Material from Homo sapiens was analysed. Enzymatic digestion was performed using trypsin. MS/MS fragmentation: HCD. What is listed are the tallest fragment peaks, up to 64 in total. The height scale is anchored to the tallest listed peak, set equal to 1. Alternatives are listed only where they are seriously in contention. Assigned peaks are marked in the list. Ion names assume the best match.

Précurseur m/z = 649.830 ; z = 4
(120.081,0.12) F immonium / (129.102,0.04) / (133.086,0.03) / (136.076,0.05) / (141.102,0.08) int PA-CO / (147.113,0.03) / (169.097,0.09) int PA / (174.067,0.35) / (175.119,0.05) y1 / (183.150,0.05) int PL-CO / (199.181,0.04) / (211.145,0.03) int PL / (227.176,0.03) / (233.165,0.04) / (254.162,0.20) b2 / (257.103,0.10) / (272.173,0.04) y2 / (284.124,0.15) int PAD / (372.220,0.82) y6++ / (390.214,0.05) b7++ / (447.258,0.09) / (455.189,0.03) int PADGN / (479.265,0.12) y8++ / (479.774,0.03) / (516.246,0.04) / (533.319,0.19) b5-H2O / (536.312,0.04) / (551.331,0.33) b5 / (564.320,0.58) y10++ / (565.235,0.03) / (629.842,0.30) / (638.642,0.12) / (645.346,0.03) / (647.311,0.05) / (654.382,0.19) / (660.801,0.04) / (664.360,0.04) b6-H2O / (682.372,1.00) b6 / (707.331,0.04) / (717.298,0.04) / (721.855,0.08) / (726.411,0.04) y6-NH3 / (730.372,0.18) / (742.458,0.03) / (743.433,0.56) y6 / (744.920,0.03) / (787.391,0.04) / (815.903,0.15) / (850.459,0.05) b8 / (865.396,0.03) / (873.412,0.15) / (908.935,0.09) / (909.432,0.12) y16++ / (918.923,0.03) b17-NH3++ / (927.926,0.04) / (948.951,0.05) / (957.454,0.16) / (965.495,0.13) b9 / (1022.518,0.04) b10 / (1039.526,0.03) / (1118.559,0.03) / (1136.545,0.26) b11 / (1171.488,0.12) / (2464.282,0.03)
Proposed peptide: PRPLSMPADGNWM(ox)GIVDPFARPR (0.95)
Modifications: oxidation on M13
Monoisotopic mass: 2595.2839 Da
Cleavages seen: 13 of 22
Measured neutral mass: 2595.291 Da
Stretches of unproven order: P1-R2, P3-S5, W12-M13, G14-I15, V16-D17, P18-R21